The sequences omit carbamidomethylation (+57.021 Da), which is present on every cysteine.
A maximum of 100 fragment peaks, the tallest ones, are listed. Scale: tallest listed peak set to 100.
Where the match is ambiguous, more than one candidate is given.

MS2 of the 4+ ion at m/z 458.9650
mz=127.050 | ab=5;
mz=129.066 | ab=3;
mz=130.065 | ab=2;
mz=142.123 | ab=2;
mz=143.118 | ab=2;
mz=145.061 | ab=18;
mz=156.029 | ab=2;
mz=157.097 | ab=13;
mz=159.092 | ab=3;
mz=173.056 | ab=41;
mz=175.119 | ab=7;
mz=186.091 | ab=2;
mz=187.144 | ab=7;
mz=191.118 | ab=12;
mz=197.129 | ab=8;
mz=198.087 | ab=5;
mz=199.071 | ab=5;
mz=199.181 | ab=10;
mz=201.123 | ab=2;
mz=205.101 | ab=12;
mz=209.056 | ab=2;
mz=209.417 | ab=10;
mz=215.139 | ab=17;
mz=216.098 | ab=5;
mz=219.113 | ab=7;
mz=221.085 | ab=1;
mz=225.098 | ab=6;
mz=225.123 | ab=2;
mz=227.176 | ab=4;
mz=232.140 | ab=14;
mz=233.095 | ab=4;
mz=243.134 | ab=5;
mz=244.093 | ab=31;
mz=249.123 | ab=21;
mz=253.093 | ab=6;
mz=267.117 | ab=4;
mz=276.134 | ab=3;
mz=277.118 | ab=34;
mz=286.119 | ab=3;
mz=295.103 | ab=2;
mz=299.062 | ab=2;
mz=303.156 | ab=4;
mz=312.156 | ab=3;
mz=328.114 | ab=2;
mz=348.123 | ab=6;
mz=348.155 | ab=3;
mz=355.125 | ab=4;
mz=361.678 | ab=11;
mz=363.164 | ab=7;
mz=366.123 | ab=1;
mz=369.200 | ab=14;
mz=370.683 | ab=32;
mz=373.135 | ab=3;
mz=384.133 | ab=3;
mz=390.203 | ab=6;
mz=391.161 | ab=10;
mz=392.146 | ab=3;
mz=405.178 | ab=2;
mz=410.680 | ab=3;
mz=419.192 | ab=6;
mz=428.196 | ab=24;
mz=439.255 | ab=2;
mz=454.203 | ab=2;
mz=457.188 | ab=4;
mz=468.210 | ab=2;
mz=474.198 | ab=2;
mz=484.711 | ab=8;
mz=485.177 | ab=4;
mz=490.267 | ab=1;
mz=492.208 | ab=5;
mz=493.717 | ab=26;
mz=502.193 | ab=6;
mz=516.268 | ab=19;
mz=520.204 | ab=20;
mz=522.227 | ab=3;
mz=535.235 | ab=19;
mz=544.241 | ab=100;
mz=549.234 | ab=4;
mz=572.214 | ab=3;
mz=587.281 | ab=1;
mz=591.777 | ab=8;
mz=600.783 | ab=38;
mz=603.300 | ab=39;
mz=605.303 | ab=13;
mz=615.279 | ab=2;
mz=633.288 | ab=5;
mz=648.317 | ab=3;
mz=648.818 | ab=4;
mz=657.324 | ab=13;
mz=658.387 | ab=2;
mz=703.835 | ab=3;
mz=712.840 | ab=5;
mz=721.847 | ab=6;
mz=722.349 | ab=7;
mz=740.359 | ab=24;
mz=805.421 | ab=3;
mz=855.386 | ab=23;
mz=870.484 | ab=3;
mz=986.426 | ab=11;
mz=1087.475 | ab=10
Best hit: DGAFEIITMDHSFHGR
P(correct): 0.99
Mods: none
Chemical formula: C80H117N23O25S
Explained intensity: 85%
Bond coverage: 14 of 15
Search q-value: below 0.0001
Explained peaks:
129.066: internal-GA
145.061: a2+
173.056: b2+
175.119: y1+
187.144: internal-IT-CO
191.118: internal-AF-CO
197.129: internal-IT-H2O
199.181: internal-II-CO
205.101: internal-TM-CO
215.139: internal-IT
216.098: a3+
219.113: internal-AF
225.098: internal-HS
225.123: internal-EI-H2O
227.176: internal-II
232.140: y2+
233.095: internal-TM
243.134: internal-EI
244.093: b3+
249.123: internal-FE-CO
253.093: internal-DH
276.134: internal-GAF
277.118: internal-FE
348.123: internal-TMD
348.155: internal-AFE
361.678: y6-H2O++
363.164: y9+++
369.200: y3+
370.683: y6++
384.133: internal-MDH
390.203: internal-FEI
391.161: b4+
405.178: internal-GAFE
419.192: y7-H2O++
428.196: y7++
484.711: y8-H2O++
492.208: a5+
493.717: y8++
502.193: b5-H2O+
516.268: y4+
520.204: b5+
535.235: y9-H2O++
544.241: y9++
591.777: y10-H2O++
600.783: y10++
603.300: y5+
615.279: b6-H2O+
633.288: b6+
648.317: y11-H2O++
648.818: y11-NH3++
657.324: y11++
712.840: y12-H2O++
721.847: y12++
722.349: y6-H2O+
740.359: y6+
855.386: y7+
986.426: y8+
1087.475: y9+

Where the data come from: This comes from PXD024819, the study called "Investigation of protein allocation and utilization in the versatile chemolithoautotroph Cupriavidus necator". The sample was prepared from Cupriavidus necator H16. Sample conditions: strain: H16 (DSM 428); genome: GCA_000009285.2; material: whole cells; setting: chemostat steady state; medium: minimal medium, ammonium limitation (fructose carbon source); dilution rate: 0.20 per hour. The enzyme used for digestion was trypsin. For these measurements the instrument was Q Exactive HF and fragmentation was done by HCD.